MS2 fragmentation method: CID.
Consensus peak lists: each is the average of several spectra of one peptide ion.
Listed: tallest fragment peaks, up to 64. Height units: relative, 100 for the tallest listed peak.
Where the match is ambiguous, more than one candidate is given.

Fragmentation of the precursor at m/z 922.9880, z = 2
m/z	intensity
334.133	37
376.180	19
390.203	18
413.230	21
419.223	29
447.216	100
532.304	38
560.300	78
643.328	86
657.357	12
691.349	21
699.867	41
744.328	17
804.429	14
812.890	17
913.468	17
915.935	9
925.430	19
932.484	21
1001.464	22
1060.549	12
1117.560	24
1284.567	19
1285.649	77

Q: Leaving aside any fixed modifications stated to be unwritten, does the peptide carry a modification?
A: No reportable modification.

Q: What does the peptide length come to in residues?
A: It has 19 residues.

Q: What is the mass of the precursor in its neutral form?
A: 1843.961 Da, the result of (m/z minus 1.00728) times 2.

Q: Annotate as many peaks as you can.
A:
b4: 447.216
y14++: 643.328
b5: 560.300
b13: 1285.649
y15++: 699.867
a5: 532.304
b3: 334.133
a4: 419.223
y12: 1117.560
internal DAIL: 413.230
y10: 932.484
y7: 691.349
y4: 390.203
b9: 913.468
y8: 804.429
b6: 657.357
y11: 1060.549

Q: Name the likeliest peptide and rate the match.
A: FDAILPAGQGAIMAVGASR [99%]